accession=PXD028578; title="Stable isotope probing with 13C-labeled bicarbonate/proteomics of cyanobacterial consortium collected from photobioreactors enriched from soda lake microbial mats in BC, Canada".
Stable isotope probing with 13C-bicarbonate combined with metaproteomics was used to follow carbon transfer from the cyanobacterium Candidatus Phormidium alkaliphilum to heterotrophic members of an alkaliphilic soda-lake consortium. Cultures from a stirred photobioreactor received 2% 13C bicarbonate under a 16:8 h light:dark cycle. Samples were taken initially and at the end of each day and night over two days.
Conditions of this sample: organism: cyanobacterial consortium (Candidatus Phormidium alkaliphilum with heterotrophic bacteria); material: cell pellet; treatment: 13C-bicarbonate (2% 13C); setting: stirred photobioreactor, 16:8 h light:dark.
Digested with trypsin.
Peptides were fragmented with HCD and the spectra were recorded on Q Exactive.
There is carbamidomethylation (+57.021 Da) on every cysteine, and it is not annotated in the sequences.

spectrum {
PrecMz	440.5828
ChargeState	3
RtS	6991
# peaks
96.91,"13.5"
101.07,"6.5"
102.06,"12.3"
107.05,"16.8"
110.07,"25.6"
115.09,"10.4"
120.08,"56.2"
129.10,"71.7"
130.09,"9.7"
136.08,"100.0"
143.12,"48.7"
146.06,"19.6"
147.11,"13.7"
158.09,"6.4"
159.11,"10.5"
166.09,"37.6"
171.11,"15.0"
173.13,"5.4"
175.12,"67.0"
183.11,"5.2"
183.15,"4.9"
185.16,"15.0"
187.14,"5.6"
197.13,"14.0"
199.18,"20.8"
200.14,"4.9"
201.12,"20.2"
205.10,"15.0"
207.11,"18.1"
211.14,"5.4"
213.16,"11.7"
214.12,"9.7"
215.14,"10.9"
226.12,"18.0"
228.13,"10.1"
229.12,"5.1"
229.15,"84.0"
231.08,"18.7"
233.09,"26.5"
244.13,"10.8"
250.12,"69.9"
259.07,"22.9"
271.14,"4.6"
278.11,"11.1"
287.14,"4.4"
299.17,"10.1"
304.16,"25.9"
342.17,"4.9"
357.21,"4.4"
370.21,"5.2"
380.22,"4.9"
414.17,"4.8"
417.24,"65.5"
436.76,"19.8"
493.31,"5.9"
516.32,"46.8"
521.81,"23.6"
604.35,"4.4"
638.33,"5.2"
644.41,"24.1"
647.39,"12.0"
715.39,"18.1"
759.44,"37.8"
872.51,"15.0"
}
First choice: NYGLIDKVIER - 0.99
Modified residues: none; Theoretical neutral mass: 1318.7245 Da; Error: +1.6 ppm; Cleavages seen: 9 of 10; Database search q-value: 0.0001
Peak identities:
  136.08 imm. Y
  250.12 a2
  175.12 y1
  417.24 y3
  516.32 y4
  759.44 y6
  304.16 y2
  644.41 y5
  521.81 y9^2
  436.76 y7^2
  102.06 imm. E
  278.11 b2
  158.09 y1-NH3
  493.31 y8^2
  380.22 y6^2
  357.21 IDK internal
  287.14 y2-NH3